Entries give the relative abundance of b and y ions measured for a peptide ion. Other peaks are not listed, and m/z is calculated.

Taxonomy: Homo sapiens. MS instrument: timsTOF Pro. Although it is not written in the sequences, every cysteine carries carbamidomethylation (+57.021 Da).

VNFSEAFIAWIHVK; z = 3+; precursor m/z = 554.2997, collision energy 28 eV
383.240	2014 "y3"
496.324	8402 "y4"
542.819	6738 "y9(2+)"
648.299	4375 "b6"
650.856	5971 "y11(2+)"
682.404	9999 "y5"
724.390	8612 "y12(2+)"
753.441	2846 "y6"
795.367	3889 "b7"
866.525	2291 "y7"
1013.593	3403 "y8"
1300.705	1389 "y11"

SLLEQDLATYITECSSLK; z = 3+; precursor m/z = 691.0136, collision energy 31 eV
314.207	6069 "b3"
550.768	6620 "y9(2+)"
594.292	9999 "y5"
686.336	8139 "b6"
723.334	3310 "y6"
799.420	2827 "b7"
824.382	6620 "y7"
870.457	4689 "b8"
937.466	7172 "y8"
1272.614	2275 "y11"

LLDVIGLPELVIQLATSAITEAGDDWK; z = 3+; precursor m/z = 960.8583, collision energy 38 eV
333.192	7460 "y2"
342.202	9999 "b3"
441.271	1716 "b4"
554.355	5073 "b5"
611.376	5820 "b6"
691.305	5522 "y6"
724.460	8583 "b7"
921.395	3581 "y8"
1105.516	6269 "y10"
1293.596	5893 "y12"